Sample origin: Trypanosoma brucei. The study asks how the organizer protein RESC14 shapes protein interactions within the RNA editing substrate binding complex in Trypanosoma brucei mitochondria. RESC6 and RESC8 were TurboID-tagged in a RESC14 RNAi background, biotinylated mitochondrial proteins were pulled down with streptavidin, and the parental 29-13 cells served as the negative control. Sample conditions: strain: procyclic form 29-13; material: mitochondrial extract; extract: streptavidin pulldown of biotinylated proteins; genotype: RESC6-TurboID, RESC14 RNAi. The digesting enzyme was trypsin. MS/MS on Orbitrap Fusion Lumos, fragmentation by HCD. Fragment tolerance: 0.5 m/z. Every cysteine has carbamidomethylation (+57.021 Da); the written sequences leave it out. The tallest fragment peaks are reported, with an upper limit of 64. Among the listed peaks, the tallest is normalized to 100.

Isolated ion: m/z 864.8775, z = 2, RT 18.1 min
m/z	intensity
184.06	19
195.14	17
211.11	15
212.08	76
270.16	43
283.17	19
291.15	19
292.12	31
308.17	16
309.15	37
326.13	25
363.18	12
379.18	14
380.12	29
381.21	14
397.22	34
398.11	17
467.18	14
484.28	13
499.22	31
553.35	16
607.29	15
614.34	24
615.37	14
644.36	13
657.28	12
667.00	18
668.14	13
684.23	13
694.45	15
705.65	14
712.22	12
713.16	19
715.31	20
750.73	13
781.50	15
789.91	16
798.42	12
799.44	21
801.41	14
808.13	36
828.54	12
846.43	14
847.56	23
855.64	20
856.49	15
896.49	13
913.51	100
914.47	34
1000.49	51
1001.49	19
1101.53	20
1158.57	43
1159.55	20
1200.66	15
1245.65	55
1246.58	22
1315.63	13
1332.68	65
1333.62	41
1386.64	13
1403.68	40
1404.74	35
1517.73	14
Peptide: NPNASSGTSPTTDTQHN (99%)
Modified residues: none | Calculated monoisotopic mass: 1727.7347 Da | Intensity explained: 71%
Peaks accounted for: a_2 184.06 | b_2-NH3 195.14 | b_2 212.08 | y_2 270.16 | b_3-H2O 308.17 | b_3-NH3 309.15 | b_3 326.13 | b_4-H2O 379.18 | b_4-NH3 380.12 | b_4 397.22 | b_5-NH3 467.18 | b_5 484.28 | y_4 499.22 | b_6-H2O 553.35 | y_5 614.34 | y_13²⁺ 667.00 | y_6 715.31 | b_9-H2O or y_7-H2O 798.42 | y_16²⁺ 808.13 | b_10-NH3 or y_8-NH3 896.49 | y_8 913.51 | y_8 M+1 914.47 | y_9 1000.49 | y_9 M+1 1001.49 | y_10 1101.53 | y_11 1158.57 | y_11 M+1 1159.55 | y_12 1245.65 | y_12 M+1 1246.58 | y_13-NH3 1315.63 | y_13 1332.68 | y_13 M+1 1333.62 | y_14-NH3 1386.64 | y_14 1403.68 | y_14 M+1 1404.74 | y_15 1517.73